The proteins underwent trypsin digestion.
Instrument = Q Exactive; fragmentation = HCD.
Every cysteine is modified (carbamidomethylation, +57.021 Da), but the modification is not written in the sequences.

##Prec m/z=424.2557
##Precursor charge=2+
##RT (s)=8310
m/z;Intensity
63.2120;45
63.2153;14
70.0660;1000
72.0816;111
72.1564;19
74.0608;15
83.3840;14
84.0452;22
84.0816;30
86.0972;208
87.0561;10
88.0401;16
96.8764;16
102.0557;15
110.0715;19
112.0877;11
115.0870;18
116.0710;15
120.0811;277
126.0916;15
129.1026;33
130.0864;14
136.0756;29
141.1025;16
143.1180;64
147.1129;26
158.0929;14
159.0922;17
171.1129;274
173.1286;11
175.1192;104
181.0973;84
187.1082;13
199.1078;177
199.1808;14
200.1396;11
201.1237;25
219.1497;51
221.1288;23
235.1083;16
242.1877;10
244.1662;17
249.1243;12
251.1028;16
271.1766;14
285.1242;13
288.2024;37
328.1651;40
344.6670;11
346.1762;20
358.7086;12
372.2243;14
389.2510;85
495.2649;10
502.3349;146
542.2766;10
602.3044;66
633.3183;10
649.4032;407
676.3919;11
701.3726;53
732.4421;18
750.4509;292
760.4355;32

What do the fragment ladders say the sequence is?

Since the precursor at m/z 424.2557 has charge 2+, its neutral mass is 846.497 Da.

Reading from the C-terminal end, the y series starts at water plus a proton (19.018):
y1 175.1192: +156.1014 = R
y2 288.2024: +113.0832 = L/I
y3 389.2510: +101.0486 = T
y4 502.3349: +113.0839 = L/I
y5 649.4032: +147.0683 = F
y6 750.4509: +101.0477 = T
Final y -> MH+: 97.05 = P

b ladder as read from the N-terminus, with a proton (1.007) as the base:
b2 199.1078: +198.1005 = a mass that would fit P + T
b3 346.1762: +147.0684 = F

Matched to PTFLTLR, 846.496 Da calc. The masses do not tell L from I, so that choice is not read from the ladders.

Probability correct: 99%
Marked peaks: 175.1192 (y1); 288.2024 (y2); 389.2510 (y3); 502.3349 (y4); 649.4032 (y5); 750.4509 (y6); 199.1078 (b2); 346.1762 (b3); 158.0929 (y1-NH3); 271.1766 (y2-NH3); 372.2243 (y3-NH3); 732.4421 (y6-H2O); 181.0973 (b2-H2O); 328.1651 (b3-H2O); 171.1129 (a2); 221.1288 (internal TF-CO); 249.1243 (internal TF); 70.0660 (imm P); 74.0608 (imm T); 86.0972 (imm L/I); 112.0877 (imm R-NH3); 120.0811 (imm F)